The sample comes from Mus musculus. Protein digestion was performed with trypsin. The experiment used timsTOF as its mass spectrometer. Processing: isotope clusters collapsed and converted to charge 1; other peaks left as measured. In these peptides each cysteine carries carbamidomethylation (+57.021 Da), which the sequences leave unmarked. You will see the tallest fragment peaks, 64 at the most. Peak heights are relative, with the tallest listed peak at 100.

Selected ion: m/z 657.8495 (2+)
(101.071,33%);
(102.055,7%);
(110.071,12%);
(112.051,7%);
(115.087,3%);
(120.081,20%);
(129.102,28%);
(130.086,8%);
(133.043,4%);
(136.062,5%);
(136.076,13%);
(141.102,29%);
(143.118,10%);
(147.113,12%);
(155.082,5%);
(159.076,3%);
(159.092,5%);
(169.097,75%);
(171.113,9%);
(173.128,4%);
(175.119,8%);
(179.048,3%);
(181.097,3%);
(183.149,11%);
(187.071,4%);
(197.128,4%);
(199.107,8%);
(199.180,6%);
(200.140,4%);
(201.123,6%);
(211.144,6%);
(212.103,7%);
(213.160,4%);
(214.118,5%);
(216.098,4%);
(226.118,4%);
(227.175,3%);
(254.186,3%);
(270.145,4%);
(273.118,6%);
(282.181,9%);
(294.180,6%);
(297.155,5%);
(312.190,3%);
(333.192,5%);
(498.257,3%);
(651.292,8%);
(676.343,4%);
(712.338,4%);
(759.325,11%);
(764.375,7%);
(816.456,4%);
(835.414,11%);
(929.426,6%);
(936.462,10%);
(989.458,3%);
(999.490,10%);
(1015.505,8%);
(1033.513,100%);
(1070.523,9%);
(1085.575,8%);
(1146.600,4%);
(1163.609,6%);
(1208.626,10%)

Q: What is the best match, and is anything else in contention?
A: APIPTALDTNSSK
Confidence: 0.99

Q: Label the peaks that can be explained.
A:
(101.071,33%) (unassigned);
(102.055,7%) (unassigned);
(110.071,12%) (unassigned);
(112.051,7%) (unassigned);
(115.087,3%) (unassigned);
(120.081,20%) (unassigned);
(129.102,28%) (y(1)-H2O);
(130.086,8%) (y(1)-NH3);
(133.043,4%) (unassigned);
(136.062,5%) (unassigned);
(136.076,13%) (unassigned);
(141.102,29%) (a(2));
(143.118,10%) (unassigned);
(147.113,12%) (y(1));
(155.082,5%) (unassigned);
(159.076,3%) (unassigned);
(159.092,5%) (unassigned);
(169.097,75%) (b(2));
(171.113,9%) (internal PT-CO);
(173.128,4%) (unassigned);
(175.119,8%) (unassigned);
(179.048,3%) (unassigned);
(181.097,3%) (internal PT-H2O);
(183.149,11%) (internal PI-CO);
(187.071,4%) (unassigned);
(197.128,4%) (unassigned);
(199.107,8%) (internal PT);
(199.180,6%) (unassigned);
(200.140,4%) (unassigned);
(201.123,6%) (unassigned);
(211.144,6%) (internal PI);
(212.103,7%) (unassigned);
(213.160,4%) (unassigned);
(214.118,5%) (unassigned);
(216.098,4%) (internal TN);
(226.118,4%) (unassigned);
(227.175,3%) (unassigned);
(254.186,3%) (a(3));
(270.145,4%) (internal PTA);
(273.118,6%) (unassigned);
(282.181,9%) (b(3));
(294.180,6%) (internal IPT-H2O);
(297.155,5%) (unassigned);
(312.190,3%) (internal IPT);
(333.192,5%) (unassigned);
(498.257,3%) (internal PTALD);
(651.292,8%) (y(6));
(676.343,4%) (unassigned);
(712.338,4%) (unassigned);
(759.325,11%) (unassigned);
(764.375,7%) (y(7));
(816.456,4%) (unassigned);
(835.414,11%) (y(8));
(929.426,6%) (unassigned);
(936.462,10%) (y(9));
(989.458,3%) (unassigned);
(999.490,10%) (unassigned);
(1015.505,8%) (y(10)-H2O);
(1033.513,100%) (y(10));
(1070.523,9%) (unassigned);
(1085.575,8%) (unassigned);
(1146.600,4%) (y(11));
(1163.609,6%) (unassigned);
(1208.626,10%) (unassigned)

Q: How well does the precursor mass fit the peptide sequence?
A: Calc. m/z 657.8486, error +1.3 ppm.

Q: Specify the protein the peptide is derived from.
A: Galectin-3-binding protein (Lgals3bp, Q07797), residues 534 to 546.

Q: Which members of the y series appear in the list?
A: y1, y6, y7, y8, y9, y10 and y11.